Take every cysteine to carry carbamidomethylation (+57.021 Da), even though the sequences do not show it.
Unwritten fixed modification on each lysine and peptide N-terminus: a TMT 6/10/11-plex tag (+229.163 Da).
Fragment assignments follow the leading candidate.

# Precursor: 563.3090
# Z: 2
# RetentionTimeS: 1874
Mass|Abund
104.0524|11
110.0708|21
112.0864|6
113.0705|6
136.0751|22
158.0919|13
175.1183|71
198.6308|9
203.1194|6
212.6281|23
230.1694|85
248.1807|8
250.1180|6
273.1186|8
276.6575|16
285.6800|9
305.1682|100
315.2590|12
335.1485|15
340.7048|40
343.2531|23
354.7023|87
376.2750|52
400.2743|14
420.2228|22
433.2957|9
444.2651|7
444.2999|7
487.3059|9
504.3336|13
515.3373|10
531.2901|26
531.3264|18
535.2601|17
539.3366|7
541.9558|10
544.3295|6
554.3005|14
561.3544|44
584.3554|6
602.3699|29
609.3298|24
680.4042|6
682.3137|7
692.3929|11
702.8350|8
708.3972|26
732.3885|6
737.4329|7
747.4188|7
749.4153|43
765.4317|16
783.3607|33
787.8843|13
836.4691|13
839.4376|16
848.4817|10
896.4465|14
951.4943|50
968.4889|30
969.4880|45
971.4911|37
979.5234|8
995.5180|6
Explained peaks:
112.0864: immonium R-17
136.0751: immonium Y
158.0919: y1-17
175.1183: y1
230.1694: tag ion
273.1186: y2-17
315.2590: a1
343.2531: b1
444.2999: b2
515.3373: b3
554.3005: precursor-18(2+)
584.3554: b4-18
602.3699: b4
682.3137: y6
737.4329: a5
747.4188: b5-18
765.4317: b5
783.3607: y7
836.4691: b6
951.4943: b7
Best match: ITASYADR - 0.99
Formula: C46[13C]4H81N12[15N]O16
Calculated monoisotopic mass: 1124.6029 Da
Precursor error: +0.5 ppm
Intensity explained: 32%
Backbone bonds with an ion: 7 of 7
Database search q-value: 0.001
Organism: Felis catus

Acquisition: Sample: Felis catus. Sample details: material: kidney cortex. The peptides result from digestion with trypsin. The peptides were measured on Orbitrap Fusion Lumos.